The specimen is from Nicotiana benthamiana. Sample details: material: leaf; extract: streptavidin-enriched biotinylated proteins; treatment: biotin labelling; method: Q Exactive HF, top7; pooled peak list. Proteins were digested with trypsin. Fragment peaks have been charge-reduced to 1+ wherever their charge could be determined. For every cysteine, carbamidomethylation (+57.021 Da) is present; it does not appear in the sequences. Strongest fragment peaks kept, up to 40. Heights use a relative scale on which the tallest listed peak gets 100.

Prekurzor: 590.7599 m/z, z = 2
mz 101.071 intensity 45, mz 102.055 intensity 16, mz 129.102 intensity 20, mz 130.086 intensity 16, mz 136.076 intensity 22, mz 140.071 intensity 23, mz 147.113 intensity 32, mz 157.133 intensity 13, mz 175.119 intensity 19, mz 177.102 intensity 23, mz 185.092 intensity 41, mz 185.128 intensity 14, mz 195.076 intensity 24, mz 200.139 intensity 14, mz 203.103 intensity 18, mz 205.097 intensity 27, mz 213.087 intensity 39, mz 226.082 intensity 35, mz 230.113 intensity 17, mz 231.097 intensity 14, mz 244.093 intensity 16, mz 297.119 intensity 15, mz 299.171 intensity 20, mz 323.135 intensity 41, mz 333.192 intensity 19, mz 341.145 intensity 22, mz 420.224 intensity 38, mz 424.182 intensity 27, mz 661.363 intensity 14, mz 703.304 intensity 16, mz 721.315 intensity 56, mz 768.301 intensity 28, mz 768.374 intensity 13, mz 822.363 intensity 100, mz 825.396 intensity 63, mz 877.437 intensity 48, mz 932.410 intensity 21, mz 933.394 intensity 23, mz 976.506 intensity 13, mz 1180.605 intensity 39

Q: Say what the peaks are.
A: imm. Q (101.071), a1 (102.055), y1-18 (129.102), y1-17 (130.086), y1 (147.113), a2 (203.103), b2-18 (213.087), b2 (231.097), y2 (333.192), b3-18 (341.145), y3 (420.224), y6-18 (703.304), y6 (721.315), y7 (822.363), y8-18 (932.410), y8-17 (933.394)

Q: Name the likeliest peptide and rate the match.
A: ETQTEGDSWK
Confidence in the match: 99%

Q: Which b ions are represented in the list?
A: b2.

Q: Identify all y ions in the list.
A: y1, y2, y3, y6 and y7.

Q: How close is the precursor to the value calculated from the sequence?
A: The calculated m/z comes out at 590.7595, for an error of +0.7 ppm.

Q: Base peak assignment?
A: The peak at m/z 822.363 belongs to y7, i.e. the last 7 residues (TEGDSWK), charge 1+.